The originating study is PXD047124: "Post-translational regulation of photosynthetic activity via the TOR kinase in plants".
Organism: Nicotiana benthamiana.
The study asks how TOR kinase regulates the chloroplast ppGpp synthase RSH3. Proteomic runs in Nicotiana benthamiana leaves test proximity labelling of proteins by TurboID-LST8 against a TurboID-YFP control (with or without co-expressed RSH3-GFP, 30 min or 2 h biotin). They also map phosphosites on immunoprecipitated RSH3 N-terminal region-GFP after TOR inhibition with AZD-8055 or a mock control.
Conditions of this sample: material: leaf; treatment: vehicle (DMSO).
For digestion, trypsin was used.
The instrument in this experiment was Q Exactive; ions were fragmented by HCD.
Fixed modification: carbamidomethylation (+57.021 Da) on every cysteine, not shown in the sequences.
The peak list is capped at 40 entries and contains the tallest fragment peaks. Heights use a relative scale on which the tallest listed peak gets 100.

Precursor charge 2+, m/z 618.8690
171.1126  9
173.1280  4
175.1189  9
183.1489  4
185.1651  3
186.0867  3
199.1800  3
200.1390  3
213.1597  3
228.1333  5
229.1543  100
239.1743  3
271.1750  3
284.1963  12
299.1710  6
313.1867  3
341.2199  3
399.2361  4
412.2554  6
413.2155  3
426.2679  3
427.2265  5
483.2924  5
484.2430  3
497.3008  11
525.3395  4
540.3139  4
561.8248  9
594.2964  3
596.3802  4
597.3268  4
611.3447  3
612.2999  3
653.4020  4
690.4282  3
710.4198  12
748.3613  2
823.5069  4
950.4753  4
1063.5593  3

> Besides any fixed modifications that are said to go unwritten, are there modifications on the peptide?
No, none to report.

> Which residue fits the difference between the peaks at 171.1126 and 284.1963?
The peaks are 113.0837 apart, matching leucine or isoleucine (L/I) with residue mass 113.0841.

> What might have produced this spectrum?
1) VAILGAAGGIGQPL, probability 0.99

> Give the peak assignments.
229.15 = y2, 171.11 = b2, 284.20 = b3, 525.34 = b6, 596.38 = b7, 653.40 = b8, 710.42 = b9, 823.51 = b10, 186.09 = GQ internal, 228.13 = GGI internal, 299.17 = IGQ internal, 313.19 = LGAA internal